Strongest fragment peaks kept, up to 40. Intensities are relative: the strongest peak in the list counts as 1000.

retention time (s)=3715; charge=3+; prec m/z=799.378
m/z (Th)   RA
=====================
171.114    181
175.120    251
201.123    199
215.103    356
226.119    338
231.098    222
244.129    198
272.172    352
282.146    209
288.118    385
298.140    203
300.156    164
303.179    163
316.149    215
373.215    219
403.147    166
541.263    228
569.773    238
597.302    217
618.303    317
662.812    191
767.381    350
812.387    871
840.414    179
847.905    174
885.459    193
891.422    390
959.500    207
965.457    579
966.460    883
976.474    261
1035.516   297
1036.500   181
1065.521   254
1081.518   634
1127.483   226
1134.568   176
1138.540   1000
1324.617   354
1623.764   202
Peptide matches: {"VDTEGISAPTTWGPGSGWSHTPR": 0.99}
Matched intensity: 70%
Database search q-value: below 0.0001
Protein's organism: Myxococcus xanthus
Peak identities: 171.114 (internal GI) | 175.120 (y1) | 201.123 (internal IS) | 215.103 (b2) | 231.098 (internal TE) | 272.172 (y2) | 282.146 (internal EGI-H2O) | 288.118 (internal TEG) | 298.140 (b3-H2O) | 300.156 (internal EGI) | 316.149 (b3) | 373.215 (y3) | 403.147 (internal DTEG) | 541.263 (y10^2) | 569.773 (y11^2) | 662.812 (y12^2) | 812.387 (y15^2) | 840.414 (y7) | 847.905 (y16^2) | 891.422 (y17^2) | 966.460 (y9-H2O) | 976.474 (y19^2) | 1081.518 (y10) | 1138.540 (y11) | 1324.617 (y12) | 1623.764 (y15)

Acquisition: Origin (species): Myxococcus xanthus DK 1622. Conditions of this sample: strain: DK1622 derivative. Cleavage enzyme: trypsin. Run on Q Exactive.